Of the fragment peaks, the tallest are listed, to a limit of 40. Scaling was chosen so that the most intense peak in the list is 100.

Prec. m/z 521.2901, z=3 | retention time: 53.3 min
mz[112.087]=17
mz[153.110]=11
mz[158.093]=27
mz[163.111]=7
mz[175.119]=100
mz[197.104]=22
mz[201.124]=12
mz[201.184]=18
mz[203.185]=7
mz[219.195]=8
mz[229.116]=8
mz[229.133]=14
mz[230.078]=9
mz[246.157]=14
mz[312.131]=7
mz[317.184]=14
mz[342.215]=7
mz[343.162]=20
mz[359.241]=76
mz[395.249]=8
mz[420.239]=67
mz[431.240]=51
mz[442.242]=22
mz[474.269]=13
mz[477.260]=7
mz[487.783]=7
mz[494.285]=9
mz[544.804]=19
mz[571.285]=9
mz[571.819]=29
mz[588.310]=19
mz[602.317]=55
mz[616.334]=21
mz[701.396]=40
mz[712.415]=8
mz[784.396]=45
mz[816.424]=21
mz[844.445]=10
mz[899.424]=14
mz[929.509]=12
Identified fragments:
112.087	R-NH3 immonium
158.093	y1-NH3
175.119	y1
201.124	LD-CO internal
229.116	LD internal
229.133	y2-NH3
230.078	ND internal
246.157	y2
317.184	b3++
342.215	y3-NH3
343.162	DLN internal
359.241	y3
420.239	b1
431.240	b5++
442.242	GRLD internal
474.269	y4
477.260	b2
487.783	b6++
544.804	b7++
571.285	y5-NH3
571.819	y10++
588.310	y5
602.317	b8++
616.334	b3-NH3
701.396	y6
816.424	y7
844.445	b5-NH3
929.509	y8
Proposed peptide: [+304.2054]-DGRLDLNDLAR (secure, 99%)
Molecular formula: C58[13C]7H112N21[15N]O22
Theoretical neutral mass: 1560.8527 Da
Precursor mass error: -2.7 ppm
Explained intensity: 81%
Bond coverage: 10 of 10
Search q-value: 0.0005
From protein: Secretagogin (Scgn, Q6R556)
Location: 166-176
Measured neutral mass: 1560.848 Da
Order taken from the database: none

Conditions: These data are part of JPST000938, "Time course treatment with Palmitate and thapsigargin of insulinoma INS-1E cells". The analysed material came from Rattus rattus. Sample conditions: material: INS-1E insulinoma cells; strain: INS-1E. The protein sample was treated with trypsin for digestion. For these measurements the instrument was LTQ Orbitrap Velos and fragmentation was done by HCD.